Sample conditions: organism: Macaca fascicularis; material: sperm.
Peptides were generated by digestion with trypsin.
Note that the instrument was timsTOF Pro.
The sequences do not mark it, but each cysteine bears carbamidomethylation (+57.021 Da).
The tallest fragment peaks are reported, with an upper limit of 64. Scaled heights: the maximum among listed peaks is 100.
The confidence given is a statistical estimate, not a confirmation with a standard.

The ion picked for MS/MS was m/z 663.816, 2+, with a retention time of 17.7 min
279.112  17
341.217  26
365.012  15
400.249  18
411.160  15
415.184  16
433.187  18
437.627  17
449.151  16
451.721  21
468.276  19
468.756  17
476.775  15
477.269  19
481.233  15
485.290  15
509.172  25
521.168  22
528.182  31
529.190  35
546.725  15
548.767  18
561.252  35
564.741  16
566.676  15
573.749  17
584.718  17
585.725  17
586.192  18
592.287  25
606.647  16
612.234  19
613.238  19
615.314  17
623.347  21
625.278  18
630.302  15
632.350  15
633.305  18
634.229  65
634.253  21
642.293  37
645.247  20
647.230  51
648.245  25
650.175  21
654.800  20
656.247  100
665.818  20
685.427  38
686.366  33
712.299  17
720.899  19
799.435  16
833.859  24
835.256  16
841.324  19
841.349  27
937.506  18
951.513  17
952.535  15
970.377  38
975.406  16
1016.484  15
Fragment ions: 686.37 = y6, 468.76 = y8(2+), 548.77 = y9(2+), 592.29 = y10(2+), 528.18 = b4, 712.30 = b6, 841.35 = b7, 970.38 = b8, 468.28 = y4-H2O, 654.80 = p-H2O(2+)
Top candidate: (+42.01)-TSCHIAEEPIK
ID confidence: 99%
Other possibilities: -
Modifications: acetylation on the N-terminus
Formula: C56H91N15O20S
Calculated mass: 1325.6286 Da
Explained intensity: 17%
Backbone bonds with an ion: 8 of 10
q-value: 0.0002
Observed mass: 1325.617 Da
Residues whose order the peaks leave open: P9-K11